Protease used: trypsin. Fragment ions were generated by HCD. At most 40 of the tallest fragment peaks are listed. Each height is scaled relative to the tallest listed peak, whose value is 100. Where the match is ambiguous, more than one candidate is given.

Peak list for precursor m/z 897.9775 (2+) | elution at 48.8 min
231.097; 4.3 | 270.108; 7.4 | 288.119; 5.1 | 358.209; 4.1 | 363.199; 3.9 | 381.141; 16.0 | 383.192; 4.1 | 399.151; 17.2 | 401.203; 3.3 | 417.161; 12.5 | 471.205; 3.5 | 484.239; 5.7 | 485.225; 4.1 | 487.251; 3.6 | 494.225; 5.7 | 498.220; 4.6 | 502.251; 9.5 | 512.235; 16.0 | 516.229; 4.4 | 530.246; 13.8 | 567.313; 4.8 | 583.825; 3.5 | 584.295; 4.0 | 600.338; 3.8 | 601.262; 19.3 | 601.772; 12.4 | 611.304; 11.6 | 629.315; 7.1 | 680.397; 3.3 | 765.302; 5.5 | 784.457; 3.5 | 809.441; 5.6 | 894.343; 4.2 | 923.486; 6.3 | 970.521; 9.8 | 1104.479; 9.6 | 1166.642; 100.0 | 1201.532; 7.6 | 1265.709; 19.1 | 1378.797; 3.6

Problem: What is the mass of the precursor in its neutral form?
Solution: 1793.940 Da, from (m/z − 1.00728) × 2.

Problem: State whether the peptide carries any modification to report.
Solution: Yes. To report: deamidation on Q1.

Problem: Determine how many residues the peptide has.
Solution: Number of residues: 17.

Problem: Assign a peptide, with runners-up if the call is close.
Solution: Q[Deamidated]GTEIVPVGEALLENPK (high, 99%)

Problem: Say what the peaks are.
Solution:
int TE	231.097
b3-H2O	270.108
b3	288.119
y3	358.209
int PVGE	383.192
b4-H2O	399.151
int GTEI	401.203
b4	417.161
y4	487.251
a5	502.251
b5-H2O	512.235
b5	530.246
int PVGEAL	567.313
y11 2+	583.825
y5	600.338
b6-H2O	611.304
b6	629.315
y7	784.457
y9	970.521
y11	1166.642
y12	1265.709
y13	1378.797

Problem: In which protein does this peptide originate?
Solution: Serine/threonine-protein kinase PDIK1L (PDIK1L, Q8N165), residues 272 to 288 (other genes whose proteins hold it: 1).